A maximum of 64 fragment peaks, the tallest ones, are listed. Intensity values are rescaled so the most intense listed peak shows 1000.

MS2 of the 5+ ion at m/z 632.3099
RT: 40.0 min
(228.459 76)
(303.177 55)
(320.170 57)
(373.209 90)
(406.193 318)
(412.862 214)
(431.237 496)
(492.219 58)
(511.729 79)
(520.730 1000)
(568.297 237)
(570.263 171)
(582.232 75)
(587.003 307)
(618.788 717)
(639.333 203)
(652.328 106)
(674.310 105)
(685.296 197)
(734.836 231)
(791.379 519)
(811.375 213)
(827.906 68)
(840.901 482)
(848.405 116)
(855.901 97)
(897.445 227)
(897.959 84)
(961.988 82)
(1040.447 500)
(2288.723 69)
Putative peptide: IVAFGHVGDGNVHYDVLQPVGGDGDAHGAQR
Reliability: 0.90
Modifications: none | Calculated monoisotopic mass: 3156.5126 Da | Matched intensity: 79% | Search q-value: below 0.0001 | Source protein: FAD/FMN-containing dehydrogenase (CCNA_03500, A0A0H3CD86) | Protein positions: 376-406 | Observed mass: 3156.513 Da | Order taken from the database: I1-H13, Y14-D15, G22-D23, G24-D25, G28-A29, Q30-R31
Ion assignments: y2+ 303.177; y6++ 320.170; y8++ 406.193; y13+++ 412.862; y4+ 431.237; y10++ 492.219; y11-H2O++ 511.729; y11++ 520.730; y5+ 568.297; y12++ 570.263; y13++ 618.788; y6+ 639.333; b13++ 652.328; y14-NH3++ 674.310; b15++ 791.379; y8+ 811.375; b16++ 840.901; b17++ 897.445; y11+ 1040.447

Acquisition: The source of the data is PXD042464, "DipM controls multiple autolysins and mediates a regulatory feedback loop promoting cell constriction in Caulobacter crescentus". The sample originates from Caulobacter vibrioides. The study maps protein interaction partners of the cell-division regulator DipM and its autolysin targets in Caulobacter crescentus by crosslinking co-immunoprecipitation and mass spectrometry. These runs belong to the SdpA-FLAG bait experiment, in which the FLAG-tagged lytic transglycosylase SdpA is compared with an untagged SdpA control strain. Sample conditions: strain: NA1000 derivative; material: cells; extract: anti-FLAG co-immunoprecipitation after formaldehyde crosslinking. Digest: trypsin. Instrument and fragmentation method: Q Exactive Plus, HCD.